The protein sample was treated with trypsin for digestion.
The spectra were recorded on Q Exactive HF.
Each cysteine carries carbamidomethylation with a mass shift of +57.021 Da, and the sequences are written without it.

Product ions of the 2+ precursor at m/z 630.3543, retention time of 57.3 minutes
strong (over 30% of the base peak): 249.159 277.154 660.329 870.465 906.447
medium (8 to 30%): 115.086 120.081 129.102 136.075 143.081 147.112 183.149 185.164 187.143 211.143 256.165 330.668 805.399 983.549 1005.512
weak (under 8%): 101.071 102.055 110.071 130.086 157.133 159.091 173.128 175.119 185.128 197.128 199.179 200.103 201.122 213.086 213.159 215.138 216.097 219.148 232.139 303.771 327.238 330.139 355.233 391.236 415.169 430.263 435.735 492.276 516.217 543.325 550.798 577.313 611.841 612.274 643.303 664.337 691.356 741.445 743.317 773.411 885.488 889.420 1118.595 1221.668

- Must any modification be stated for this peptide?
  None to report.

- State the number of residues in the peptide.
  A total of 11 residues.

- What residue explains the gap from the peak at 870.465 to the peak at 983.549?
  The step is 113.084; leucine or isoleucine (L/I) has residue mass 113.084 and matches it.

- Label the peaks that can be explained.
  - 175.119: y1
- 232.139: y2
- 660.329: y6
- 330.668: y6++
- 773.411: y7
- 870.465: y8
- 435.735: y8++
- 983.549: y9
- 492.276: y9++
- 277.154: b2
- 643.303: y6-NH3
- 249.159: a2
- 183.149: int. IP-CO
- 211.143: int. IP
- 102.055: Imm-E
- 136.075: Imm-Y

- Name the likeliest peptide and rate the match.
  * IYIPLPTTEGR - 0.99

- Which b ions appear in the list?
  b2.